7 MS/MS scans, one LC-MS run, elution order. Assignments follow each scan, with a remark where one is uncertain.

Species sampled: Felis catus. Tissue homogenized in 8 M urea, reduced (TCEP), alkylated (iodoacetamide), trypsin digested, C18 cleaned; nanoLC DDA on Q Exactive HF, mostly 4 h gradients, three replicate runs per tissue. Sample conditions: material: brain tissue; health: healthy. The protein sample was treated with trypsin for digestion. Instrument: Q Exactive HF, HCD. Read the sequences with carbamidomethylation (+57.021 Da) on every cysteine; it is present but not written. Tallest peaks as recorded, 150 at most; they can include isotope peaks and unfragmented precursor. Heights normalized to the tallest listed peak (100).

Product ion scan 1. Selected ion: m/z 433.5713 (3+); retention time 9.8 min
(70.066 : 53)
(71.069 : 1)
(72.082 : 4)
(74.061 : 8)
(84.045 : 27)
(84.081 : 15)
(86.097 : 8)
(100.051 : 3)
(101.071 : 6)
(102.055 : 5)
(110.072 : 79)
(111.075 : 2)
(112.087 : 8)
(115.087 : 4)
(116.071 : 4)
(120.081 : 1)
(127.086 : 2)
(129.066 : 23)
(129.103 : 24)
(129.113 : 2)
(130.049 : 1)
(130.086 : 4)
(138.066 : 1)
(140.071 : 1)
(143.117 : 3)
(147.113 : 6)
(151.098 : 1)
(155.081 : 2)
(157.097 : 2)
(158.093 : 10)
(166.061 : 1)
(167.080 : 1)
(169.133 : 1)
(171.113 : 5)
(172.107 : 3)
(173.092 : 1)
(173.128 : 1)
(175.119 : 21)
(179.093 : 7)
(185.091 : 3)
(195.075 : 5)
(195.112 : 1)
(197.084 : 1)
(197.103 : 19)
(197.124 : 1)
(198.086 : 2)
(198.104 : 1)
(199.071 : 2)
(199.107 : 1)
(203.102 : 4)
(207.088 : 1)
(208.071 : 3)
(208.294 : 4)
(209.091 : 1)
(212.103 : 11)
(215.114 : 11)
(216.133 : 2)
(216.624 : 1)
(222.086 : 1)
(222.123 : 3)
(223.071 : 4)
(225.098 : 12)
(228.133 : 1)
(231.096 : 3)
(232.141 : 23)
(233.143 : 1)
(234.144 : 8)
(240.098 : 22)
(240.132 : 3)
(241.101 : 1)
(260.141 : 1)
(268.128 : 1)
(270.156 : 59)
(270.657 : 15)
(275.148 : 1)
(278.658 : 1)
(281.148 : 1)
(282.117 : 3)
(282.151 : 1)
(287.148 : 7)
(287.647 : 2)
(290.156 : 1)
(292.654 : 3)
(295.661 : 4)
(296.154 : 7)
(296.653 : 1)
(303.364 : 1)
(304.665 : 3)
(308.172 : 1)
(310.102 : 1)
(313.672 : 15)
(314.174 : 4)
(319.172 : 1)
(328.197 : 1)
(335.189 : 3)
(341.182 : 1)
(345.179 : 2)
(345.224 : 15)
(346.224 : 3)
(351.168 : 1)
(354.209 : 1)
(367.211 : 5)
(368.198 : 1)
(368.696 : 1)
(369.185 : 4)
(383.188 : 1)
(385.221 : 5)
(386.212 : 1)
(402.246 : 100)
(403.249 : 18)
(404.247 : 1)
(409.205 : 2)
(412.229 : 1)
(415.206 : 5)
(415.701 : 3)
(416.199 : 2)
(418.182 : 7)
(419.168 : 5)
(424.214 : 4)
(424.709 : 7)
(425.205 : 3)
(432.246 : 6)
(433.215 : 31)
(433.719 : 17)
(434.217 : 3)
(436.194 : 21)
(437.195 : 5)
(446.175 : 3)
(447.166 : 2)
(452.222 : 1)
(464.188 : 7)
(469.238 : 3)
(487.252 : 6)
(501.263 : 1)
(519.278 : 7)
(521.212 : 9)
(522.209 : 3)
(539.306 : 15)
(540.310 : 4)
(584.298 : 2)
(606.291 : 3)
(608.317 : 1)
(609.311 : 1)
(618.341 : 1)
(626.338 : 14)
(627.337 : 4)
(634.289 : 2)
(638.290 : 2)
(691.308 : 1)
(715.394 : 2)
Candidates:
1. TEKQPPVSPTSK (confidence 90%)
Molecular formula: C56H95N15O20; Calculated monoisotopic mass: 1297.6878 Da; Error: +3.3 ppm; Protein's organism: Felis catus; Residues the ladder does not order: T1-E2
Fragment matches: P immonium 70.066 | P immonium isotope 71.069 | V immonium 72.082 | y1++ 74.061 | E-H2O immonium 84.045 | K-NH3 immonium 84.081 | Q immonium 101.071 | E immonium 102.055 | y1-H2O+ 129.103 | y1-NH3+ 130.086 | y1+ 147.113 | a2+ 203.102 | y2-H2O+ 216.133 | y4++ 216.624 | b2+ 231.096 | y2+ 234.144 | y5++ 260.141 | b5++ 292.654 | y9+++ 314.174 | y3+ 335.189 | b6++ 341.182 | b4-H2O+ 469.238 | b4+ 487.252 | y5-H2O+ 501.263 | y5+ 519.278 | b5+ 584.298 | y6+ 618.341 | y7+ 715.394

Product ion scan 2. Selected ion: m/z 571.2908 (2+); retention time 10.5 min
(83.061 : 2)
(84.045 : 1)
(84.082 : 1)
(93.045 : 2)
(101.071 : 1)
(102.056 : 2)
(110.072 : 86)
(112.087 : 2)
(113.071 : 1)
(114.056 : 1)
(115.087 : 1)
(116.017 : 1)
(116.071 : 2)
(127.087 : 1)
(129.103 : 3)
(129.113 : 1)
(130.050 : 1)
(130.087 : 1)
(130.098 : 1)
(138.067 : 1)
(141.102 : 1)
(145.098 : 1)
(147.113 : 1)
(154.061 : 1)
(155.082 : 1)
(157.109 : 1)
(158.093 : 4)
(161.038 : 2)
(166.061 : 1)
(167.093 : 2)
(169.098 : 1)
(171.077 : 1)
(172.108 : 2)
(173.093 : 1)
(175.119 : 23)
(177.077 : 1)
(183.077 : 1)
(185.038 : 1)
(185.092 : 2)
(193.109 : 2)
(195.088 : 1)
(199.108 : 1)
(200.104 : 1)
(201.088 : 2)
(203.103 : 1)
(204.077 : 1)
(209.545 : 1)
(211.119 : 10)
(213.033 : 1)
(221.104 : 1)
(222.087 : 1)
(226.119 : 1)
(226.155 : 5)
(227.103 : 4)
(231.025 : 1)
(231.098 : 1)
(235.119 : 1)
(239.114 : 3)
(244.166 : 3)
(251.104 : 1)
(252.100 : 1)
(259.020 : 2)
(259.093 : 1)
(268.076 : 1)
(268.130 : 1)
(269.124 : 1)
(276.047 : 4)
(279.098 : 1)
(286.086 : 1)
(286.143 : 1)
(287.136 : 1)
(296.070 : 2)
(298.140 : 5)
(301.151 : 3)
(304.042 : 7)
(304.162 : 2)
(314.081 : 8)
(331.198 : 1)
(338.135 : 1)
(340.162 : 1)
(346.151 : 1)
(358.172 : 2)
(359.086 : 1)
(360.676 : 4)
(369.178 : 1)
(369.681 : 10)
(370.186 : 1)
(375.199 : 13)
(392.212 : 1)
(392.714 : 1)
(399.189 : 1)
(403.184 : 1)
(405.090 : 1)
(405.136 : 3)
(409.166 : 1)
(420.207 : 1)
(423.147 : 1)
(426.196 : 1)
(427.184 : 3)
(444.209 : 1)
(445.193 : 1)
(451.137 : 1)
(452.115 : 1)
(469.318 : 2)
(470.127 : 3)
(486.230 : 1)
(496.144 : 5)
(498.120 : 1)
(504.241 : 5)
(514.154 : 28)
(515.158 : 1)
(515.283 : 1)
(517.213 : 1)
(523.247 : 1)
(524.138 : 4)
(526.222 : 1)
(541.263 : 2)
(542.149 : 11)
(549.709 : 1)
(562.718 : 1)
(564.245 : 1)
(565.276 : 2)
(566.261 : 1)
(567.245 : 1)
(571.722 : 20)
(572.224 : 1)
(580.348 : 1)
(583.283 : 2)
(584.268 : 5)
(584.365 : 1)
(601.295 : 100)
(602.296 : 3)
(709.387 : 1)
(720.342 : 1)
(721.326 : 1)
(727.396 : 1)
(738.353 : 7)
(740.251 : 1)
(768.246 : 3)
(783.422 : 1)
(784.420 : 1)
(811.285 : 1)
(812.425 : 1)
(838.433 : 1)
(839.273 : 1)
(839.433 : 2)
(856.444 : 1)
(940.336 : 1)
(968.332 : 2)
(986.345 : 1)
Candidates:
1. [Acetyl]-AATEEEPKPK (confidence 65%)
2. SHKEREAER (confidence 10%)
Fragment matches (best match): E-H2O immonium 84.045 | K-NH3 immonium 84.082 | E immonium 102.056 | b1+ 114.056 | y1-H2O+ 129.103 | y1-NH3+ 130.087 | y1+ 147.113 | b2+ 185.092 | y2-H2O+ 226.155 | y2+ 244.166 | b3-H2O+ 268.130 | b3+ 286.143 | y7-NH3++ 420.207 | y4+ 469.318 | b5-H2O+ 526.222 | y5-H2O+ 580.348 | y6-H2O+ 709.387 | y6+ 727.396 | y7-H2O+ 838.433 | y7+ 856.444

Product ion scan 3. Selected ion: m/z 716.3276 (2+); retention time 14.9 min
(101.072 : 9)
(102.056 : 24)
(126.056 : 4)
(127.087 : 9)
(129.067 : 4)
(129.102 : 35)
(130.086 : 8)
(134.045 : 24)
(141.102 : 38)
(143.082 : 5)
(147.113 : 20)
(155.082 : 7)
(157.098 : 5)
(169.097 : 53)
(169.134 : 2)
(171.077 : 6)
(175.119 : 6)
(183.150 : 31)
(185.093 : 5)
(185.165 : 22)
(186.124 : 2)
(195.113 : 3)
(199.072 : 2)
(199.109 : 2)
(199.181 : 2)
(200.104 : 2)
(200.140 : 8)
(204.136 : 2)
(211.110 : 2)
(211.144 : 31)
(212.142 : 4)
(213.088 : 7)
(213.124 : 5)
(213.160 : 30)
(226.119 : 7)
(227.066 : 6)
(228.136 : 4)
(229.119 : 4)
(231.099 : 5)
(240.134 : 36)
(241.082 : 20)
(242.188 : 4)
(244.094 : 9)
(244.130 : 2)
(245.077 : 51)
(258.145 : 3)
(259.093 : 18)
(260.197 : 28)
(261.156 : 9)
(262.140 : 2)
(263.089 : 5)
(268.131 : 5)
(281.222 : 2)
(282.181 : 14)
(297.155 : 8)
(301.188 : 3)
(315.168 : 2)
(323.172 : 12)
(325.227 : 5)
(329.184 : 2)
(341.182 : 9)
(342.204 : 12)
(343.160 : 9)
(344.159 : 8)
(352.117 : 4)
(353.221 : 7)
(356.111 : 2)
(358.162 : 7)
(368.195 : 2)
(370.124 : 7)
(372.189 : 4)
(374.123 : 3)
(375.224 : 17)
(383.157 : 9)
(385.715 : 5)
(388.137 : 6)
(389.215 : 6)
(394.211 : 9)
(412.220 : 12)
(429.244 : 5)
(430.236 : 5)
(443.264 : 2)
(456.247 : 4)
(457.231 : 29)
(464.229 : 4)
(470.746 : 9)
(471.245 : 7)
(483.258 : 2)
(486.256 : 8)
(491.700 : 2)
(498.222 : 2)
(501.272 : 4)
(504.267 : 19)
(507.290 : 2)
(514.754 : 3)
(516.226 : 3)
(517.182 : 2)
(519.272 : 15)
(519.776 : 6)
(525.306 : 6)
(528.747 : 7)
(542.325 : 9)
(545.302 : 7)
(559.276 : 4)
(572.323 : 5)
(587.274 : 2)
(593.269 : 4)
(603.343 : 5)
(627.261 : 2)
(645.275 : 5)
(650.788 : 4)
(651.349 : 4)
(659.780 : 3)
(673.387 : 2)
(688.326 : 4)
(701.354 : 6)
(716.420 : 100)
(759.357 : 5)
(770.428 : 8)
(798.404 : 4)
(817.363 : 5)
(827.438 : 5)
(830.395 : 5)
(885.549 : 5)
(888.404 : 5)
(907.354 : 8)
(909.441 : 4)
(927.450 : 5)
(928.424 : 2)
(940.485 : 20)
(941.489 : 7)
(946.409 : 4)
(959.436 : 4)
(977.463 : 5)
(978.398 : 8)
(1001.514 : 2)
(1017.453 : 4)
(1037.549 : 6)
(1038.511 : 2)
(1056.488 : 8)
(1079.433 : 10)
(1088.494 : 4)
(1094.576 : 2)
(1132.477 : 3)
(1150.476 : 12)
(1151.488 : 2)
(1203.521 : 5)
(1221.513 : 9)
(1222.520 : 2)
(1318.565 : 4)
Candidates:
1. LPAATAKEEEEED (confidence 99%)
Molecular formula: C59H94N14O27; Calculated monoisotopic mass: 1430.6413 Da; Error: -0.4 ppm; Protein's organism: Felis catus; Residues the ladder does not order: K7-E9
Fragment matches: E immonium 102.056 | y1+ 134.045 | a2+ 183.150 | b2+ 211.144 | int AAT-H2O 226.119 | int PAA 240.134 | int AAT 244.130 | y2-H2O+ 245.077 | y2+ 263.089 | b3+ 282.181 | int TAK 301.188 | int AATA 315.168 | int AKE 329.184 | int PAAT 341.182 | b4+ 353.221 | int EEE-H2O 370.124 | y3-H2O+ 374.123 | int EEE 388.137 | int PAATA 412.220 | b9++ 456.247 | b6-H2O+ 507.290 | int EEEE 517.182 | b6+ 525.306 | y12++ 659.780 | y7+ 907.354 | y8+ 978.398 | y9+ 1079.433 | y10+ 1150.476 | y10+ isotope 1151.488 | y11+ 1221.513 | y11+ isotope 1222.520 | y12+ 1318.565

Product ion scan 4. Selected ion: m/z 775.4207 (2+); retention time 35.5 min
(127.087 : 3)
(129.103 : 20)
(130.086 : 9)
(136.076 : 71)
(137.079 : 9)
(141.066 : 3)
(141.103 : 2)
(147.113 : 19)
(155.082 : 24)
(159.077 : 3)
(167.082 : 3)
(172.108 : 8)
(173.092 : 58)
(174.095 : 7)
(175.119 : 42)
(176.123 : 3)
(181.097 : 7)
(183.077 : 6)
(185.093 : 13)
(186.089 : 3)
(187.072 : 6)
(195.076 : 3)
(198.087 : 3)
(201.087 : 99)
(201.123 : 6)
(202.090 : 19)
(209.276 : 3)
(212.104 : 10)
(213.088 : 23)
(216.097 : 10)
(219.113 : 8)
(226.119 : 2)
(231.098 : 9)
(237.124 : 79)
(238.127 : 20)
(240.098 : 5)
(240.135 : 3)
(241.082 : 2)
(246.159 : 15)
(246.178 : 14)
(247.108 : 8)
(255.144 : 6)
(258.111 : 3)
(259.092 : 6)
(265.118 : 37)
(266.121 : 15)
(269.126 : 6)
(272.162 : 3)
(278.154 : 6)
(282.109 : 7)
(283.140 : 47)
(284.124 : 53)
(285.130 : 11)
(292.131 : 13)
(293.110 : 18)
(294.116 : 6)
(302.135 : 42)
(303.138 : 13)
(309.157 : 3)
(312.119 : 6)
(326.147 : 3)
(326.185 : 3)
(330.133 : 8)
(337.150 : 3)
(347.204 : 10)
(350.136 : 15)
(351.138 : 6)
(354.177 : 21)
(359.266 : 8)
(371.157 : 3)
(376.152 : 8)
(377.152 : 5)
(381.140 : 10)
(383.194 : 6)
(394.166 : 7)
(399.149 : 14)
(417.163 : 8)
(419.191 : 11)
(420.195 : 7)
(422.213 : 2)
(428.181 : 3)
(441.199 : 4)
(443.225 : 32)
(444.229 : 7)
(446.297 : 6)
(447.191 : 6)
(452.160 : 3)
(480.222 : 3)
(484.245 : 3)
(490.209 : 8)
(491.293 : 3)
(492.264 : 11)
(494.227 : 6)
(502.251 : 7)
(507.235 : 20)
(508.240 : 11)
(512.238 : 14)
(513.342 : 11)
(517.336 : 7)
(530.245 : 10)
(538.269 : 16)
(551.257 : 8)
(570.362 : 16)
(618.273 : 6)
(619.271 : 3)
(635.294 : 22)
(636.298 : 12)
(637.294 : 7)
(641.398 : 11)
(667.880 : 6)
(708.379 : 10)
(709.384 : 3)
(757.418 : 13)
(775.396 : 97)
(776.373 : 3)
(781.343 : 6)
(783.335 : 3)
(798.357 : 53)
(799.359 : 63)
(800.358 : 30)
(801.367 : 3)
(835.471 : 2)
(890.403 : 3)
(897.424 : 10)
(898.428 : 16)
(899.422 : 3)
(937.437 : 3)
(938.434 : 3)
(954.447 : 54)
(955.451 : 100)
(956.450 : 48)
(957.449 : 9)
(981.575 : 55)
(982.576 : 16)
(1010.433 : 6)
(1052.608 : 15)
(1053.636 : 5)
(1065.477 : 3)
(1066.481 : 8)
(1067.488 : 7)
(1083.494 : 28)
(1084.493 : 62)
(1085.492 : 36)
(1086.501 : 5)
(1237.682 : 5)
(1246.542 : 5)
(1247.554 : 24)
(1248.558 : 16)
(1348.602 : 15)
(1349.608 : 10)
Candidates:
1. GGTPGQAPGSVAGPGLVK (confidence 90%)
Molecular formula: C67H112N20O22; Calculated monoisotopic mass: 1548.8260 Da; Error: +0.5 ppm; Protein's organism: Felis catus; Residues the ladder does not order: G1-T3, G5-Q6, P8-V11, P14-G15
Fragment matches: y1-H2O+ 129.103 | y1-NH3+ 130.086 | y1+ 147.113 | b3-H2O+ 198.087 | b3+ 216.097 | y2+ 246.178 | y3+ 359.266 | b6-H2O+ 480.222 | y11++ 491.293 | y5+ 513.342 | b7-H2O+ 551.257 | y6+ 570.362 | y7+ 641.398 | y15++ 667.880 | y11+ 981.575 | y11+ isotope 982.576 | y12+ 1052.608 | y14+ 1237.682
Probably co-isolated: AETYEGVYQCTAR (2+, m/z 774.35): y1+ 175.119 | b2+ 201.087 | b3+ 302.135 | y3+ 347.204 | y4+ 507.235 | y5+ 635.294 | y6+ 798.357 | y7+ 897.424 | y8+ 954.447 | y9+ 1083.494

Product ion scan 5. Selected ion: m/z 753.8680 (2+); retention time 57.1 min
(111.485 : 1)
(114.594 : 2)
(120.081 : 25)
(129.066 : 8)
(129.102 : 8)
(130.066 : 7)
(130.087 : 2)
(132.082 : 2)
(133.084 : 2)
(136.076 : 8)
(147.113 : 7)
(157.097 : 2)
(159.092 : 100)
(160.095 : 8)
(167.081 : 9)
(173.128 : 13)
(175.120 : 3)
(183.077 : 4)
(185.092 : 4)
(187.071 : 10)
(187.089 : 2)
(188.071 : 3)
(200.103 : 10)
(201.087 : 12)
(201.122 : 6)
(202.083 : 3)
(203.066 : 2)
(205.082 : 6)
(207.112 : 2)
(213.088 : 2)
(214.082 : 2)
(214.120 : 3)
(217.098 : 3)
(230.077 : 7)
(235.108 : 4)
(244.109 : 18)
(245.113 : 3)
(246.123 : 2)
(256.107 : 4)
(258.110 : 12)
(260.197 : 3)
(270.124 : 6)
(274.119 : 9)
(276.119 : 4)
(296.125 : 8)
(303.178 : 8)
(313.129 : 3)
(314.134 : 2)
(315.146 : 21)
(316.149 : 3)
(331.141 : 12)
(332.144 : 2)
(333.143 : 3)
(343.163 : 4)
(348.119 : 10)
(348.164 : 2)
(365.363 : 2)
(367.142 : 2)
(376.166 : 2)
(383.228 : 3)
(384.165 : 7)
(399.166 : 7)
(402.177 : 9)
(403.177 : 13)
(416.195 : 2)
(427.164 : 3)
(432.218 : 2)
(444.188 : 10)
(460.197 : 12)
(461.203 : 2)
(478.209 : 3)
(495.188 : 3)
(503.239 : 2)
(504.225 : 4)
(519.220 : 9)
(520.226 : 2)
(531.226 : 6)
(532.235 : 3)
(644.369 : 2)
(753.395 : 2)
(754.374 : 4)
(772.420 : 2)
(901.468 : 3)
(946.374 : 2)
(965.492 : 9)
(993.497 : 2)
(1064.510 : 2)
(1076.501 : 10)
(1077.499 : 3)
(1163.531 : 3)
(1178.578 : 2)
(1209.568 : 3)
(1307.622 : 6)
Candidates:
1. AQENYEQLVEQR (confidence 90%)
Molecular formula: C63H99N19O24; Calculated monoisotopic mass: 1505.7110 Da; Error: +6.9 ppm; Protein's organism: Felis catus; Residues the ladder does not order: A1-Q2, N4-Y5, L8-V9
Fragment matches: Y immonium 136.076 | y1+ 175.120 | b2-NH3+ 183.077 | b2+ 200.103 | y2+ 303.178 | y3+ 432.218 | y5+ 644.369 | y6+ 772.420 | y7+ 901.468 | y9+ 1178.578 | y10+ 1307.622

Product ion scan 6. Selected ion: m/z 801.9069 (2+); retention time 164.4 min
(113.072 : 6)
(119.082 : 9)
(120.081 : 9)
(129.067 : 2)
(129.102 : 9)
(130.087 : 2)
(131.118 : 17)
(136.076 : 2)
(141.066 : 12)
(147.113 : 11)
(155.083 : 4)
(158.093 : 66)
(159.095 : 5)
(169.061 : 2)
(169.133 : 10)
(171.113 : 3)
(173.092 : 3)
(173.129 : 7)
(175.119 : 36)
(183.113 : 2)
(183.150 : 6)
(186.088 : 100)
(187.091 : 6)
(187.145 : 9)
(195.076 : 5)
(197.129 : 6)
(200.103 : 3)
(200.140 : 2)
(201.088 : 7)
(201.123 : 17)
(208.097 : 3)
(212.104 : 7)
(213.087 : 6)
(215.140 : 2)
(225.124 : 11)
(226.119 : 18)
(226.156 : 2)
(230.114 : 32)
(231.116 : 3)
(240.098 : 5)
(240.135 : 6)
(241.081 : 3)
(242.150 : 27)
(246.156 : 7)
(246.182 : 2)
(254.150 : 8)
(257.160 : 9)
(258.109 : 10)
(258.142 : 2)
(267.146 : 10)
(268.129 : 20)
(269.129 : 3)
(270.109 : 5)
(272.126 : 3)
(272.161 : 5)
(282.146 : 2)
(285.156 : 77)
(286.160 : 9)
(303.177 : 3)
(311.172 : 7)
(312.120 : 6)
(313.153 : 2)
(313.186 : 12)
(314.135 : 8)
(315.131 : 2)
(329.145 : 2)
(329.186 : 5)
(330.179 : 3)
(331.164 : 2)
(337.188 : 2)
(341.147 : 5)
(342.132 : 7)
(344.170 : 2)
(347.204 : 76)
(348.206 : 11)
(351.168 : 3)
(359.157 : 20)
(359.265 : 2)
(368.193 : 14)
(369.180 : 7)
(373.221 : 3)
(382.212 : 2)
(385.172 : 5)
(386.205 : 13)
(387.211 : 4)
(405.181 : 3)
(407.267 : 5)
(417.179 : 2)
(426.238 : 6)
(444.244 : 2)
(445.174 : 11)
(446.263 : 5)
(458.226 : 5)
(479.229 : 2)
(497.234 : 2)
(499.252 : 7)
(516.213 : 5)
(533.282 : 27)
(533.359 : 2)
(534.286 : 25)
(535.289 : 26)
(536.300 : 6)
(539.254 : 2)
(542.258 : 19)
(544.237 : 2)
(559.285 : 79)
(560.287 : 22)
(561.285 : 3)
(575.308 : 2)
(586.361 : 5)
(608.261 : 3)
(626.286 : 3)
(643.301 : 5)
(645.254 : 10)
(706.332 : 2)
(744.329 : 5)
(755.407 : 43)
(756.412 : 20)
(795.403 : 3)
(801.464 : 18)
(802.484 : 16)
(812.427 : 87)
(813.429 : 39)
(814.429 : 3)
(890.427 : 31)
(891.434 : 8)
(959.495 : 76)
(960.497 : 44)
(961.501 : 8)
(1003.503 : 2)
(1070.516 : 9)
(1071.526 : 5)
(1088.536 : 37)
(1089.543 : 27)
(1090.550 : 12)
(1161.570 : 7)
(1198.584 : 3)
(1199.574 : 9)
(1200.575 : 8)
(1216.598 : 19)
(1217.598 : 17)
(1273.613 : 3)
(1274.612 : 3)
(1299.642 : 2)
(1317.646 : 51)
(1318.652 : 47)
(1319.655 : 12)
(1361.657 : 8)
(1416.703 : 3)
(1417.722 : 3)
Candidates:
1. NAVTQEFGPVPDTAR at M+1 (confidence 90%)
Molecular formula: C69H108N20O24; Calculated monoisotopic mass: 1600.7845 Da; Residues the ladder does not order: N1-A2, P9-V10, P11-D12
Fragment matches: F immonium 120.081 | int GP 155.083 | a2+ 158.093 | a2+ isotope 159.095 | b2-NH3+ 169.061 | int PV-CO 169.133 | int AV 171.113 | int TA 173.092 | int VT-CO 173.129 | y1+ 175.119 | int VT-H2O 183.113 | b2+ 186.088 | b2+ isotope 187.091 | int PV 197.129 | int VT 201.123 | int TQ-H2O 212.104 | int PD 213.087 | int TQ 230.114 | int TQ isotope 231.116 | int QE-H2O 240.098 | y2+ 246.156 | int GPV 254.150 | a3+ 257.160 | int QE 258.109 | b3-H2O+ 267.146 | b3-NH3+ 268.129 | int AVT 272.161 | b3+ 285.156 | b3+ isotope 286.160 | int PDT 314.135 | y3-NH3+ 330.179 | int TQE-H2O 341.147 | y3+ 347.204 | y3+ isotope 348.206 | int TQE 359.157 | b4-H2O+ 368.193 | b4-NH3+ 369.180 | int PDTA 385.172 | b4+ 386.205 | b4+ isotope 387.211 | int QEF 405.181 | int VTQE 458.226 | b5-NH3+ 497.234 | y5-NH3+ 542.258 | y5+ 559.285 | y5+ isotope 560.287 | y5+ 2nd isotope 561.285 | b6+ 643.301 | y7+ 755.407 | y7+ isotope 756.412 | y8-NH3+ 795.403 | y8+ 812.427 | y8+ isotope 813.429 | y8+ 2nd isotope 814.429 | y9+ 959.495 | y9+ isotope 960.497 | y9+ 2nd isotope 961.501 | y10+ 1088.536 | y10+ isotope 1089.543 | y10+ 2nd isotope 1090.550 | y11-H2O+ 1198.584 | y11-NH3+ 1199.574 | y11-NH3+ isotope 1200.575 | y11+ 1216.598 | y11+ isotope 1217.598 | y12-H2O+ 1299.642 | y12+ 1317.646 | y12+ isotope 1318.652 | y12+ 2nd isotope 1319.655 | y13+ 1416.703

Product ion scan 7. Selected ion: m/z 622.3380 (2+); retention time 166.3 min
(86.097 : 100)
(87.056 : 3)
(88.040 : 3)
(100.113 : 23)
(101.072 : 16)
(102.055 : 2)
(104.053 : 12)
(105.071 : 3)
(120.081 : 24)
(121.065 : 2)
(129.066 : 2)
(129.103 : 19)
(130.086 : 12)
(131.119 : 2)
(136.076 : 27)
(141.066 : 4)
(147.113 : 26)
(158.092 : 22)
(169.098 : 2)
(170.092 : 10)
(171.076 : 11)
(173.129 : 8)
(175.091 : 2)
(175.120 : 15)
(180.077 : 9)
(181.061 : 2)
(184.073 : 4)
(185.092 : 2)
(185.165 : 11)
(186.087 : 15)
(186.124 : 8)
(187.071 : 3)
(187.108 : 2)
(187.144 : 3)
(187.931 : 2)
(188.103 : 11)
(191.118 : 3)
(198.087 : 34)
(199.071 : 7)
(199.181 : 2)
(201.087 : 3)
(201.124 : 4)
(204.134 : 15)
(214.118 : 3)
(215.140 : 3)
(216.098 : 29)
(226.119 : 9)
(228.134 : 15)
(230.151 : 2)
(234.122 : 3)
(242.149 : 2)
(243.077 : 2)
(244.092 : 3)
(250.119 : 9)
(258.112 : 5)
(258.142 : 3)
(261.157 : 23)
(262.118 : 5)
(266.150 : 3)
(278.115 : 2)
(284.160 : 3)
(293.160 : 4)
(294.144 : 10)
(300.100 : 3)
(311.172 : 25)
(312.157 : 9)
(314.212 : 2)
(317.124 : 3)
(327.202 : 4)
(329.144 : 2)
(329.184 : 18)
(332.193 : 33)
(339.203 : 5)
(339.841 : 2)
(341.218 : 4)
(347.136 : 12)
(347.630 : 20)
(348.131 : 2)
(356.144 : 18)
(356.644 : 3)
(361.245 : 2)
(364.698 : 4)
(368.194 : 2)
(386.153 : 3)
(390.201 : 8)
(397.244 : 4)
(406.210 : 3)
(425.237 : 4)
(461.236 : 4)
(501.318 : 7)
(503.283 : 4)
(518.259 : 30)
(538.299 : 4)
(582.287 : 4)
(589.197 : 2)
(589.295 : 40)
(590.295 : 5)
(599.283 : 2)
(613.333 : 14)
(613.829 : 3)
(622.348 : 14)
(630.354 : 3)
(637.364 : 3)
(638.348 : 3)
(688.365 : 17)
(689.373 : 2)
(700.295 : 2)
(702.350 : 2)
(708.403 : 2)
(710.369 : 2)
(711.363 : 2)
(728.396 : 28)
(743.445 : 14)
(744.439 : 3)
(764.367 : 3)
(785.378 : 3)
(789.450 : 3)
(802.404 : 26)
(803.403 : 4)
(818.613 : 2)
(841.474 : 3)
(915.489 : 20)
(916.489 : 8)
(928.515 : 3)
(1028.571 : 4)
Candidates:
1. QSILNVAGEAGGK (confidence 99%)
Molecular formula: C52H90N16O19; Calculated monoisotopic mass: 1242.6568 Da; Error: +3.7 ppm; Protein's organism: Felis catus; Residues the ladder does not order: Q1-S2
Fragment matches: L/I immonium 86.097 | N immonium 87.056 | a1+ 101.072 | E immonium 102.055 | int AG 129.066 | y1-H2O+ 129.103 | y1-NH3+ 130.086 | y1+ 147.113 | int SI-CO 173.129 | int AGG 186.087 | y2-H2O+ 186.124 | int GE 187.071 | y2-NH3+ 187.108 | a2+ 188.103 | b2-H2O+ 198.087 | b2-NH3+ 199.071 | int EA 201.087 | int SI 201.124 | y2+ 204.134 | int NV 214.118 | b2+ 216.098 | int LN 228.134 | y3+ 261.157 | b3-H2O+ 311.172 | b3-NH3+ 312.157 | int LNV 327.202 | int AGEA 329.144 | b3+ 329.184 | y4+ 332.193 | int ILN 341.218 | b4-NH3+ 425.237 | y5+ 461.236 | y6+ 518.259 | b5-H2O+ 538.299 | y7+ 589.295 | y7+ isotope 590.295 | precursor-H2O++ 613.333 | precursor-H2O++ isotope 613.829 | b6-H2O+ 637.364 | b6-NH3+ 638.348 | y8+ 688.365 | y8+ isotope 689.373 | b7-H2O+ 708.403 | y9-NH3+ 785.378 | y9+ 802.404 | y9+ isotope 803.403 | y10+ 915.489 | y10+ isotope 916.489 | y11+ 1028.571